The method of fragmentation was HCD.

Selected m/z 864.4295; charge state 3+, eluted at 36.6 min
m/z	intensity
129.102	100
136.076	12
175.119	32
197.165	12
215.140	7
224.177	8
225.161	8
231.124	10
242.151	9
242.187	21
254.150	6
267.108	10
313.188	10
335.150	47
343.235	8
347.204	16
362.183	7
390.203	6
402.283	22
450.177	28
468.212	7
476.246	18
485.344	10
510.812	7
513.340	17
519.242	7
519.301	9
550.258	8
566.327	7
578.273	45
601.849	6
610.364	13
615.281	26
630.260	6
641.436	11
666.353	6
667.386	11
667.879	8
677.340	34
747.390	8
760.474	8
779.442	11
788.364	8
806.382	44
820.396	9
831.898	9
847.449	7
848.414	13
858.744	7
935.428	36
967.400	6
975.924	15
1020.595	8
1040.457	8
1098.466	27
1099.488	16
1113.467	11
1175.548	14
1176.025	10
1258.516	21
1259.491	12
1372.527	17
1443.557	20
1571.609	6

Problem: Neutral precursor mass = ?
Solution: Result 2590.267 Da; calc: (m/z − 1.00728) × 3.

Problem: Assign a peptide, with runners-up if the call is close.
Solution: KLTGIKHELQANC(cam)YEEVKDRC(cam)
P(correct): 99%
Other candidates: none

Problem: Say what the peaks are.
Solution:
- 335.150: y2
- 450.177: y3
- 578.273: y4
- 677.340: y5
- 806.382: y6
- 935.428: y7
- 468.212: y7^2
- 1258.516: y9
- 975.924: y15^2
- 1175.548: y19^2
- 242.187: b2
- 343.235: b3
- 513.340: b5
- 641.436: b6
- 510.812: b9^2
- 610.364: b11^2
- 667.386: b12^2
- 747.390: b13^2
- 788.364: y6-18
- 224.177: b2-18
- 225.161: b2-17
- 760.474: b7-18
- 566.327: b10-17^2
- 601.849: b11-17^2
- 485.344: a5
- 858.744: parent-17^3
- 215.140: int(LT)
- 242.151: int(LQ)
- 267.108: int(HE)
- 313.188: int(LQA)
- 136.076: imm Y

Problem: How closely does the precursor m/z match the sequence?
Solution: The mass error is +1.3 ppm, as the calculated m/z is 864.4283.

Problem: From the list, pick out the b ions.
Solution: b2, b3, b5, b6, b9, b11, b12 and b13.